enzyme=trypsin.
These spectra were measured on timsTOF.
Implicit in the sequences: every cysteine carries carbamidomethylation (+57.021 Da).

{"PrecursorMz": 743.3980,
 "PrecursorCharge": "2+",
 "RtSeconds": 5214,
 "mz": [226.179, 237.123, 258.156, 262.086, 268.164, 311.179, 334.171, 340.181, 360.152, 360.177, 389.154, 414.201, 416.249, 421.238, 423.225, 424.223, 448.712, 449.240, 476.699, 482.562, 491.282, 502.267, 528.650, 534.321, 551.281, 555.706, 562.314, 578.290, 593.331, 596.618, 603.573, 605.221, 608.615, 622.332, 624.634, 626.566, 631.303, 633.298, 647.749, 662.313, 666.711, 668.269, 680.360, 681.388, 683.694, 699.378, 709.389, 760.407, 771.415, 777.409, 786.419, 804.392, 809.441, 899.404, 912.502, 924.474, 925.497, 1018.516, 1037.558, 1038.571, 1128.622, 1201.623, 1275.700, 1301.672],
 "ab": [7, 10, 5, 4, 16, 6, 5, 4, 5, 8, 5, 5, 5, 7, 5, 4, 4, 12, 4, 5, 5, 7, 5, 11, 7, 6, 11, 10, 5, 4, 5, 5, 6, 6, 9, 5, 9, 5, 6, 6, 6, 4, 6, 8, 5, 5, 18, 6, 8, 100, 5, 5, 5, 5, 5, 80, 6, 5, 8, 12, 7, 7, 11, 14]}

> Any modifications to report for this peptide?
No modification to report.

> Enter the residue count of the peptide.
Its length is 13 residues.

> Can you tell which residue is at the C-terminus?
K (lysine).

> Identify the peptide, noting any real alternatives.
AITYLFPSGLFEK
How sure: 99%

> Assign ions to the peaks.
| m/z | ion |
|---|---|
| 268.164 | b3-H2O |
| 423.225 | y3 |
| 424.223 | internal YLF |
| 449.240 | b4 |
| 491.282 | internal ITYL |
| 502.267 | internal PSGLF |
| 562.314 | b5 |
| 593.331 | y5 |
| 631.303 | internal PSGLFE |
| 680.360 | y6 |
| 699.378 | y12-NH3++ |
| 709.389 | b6 |
| 777.409 | y7 |
| 924.474 | y8 |
| 1037.558 | y9 |
| 1301.672 | y11 |

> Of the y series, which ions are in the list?
y3, y5, y6, y7, y8, y9 and y11.

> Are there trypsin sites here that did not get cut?
None present.

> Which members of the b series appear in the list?
b4, b5 and b6.

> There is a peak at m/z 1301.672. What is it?
The signal at m/z 1301.672 corresponds to y11, namely the last 11 residues (TYLFPSGLFEK), charge 1+.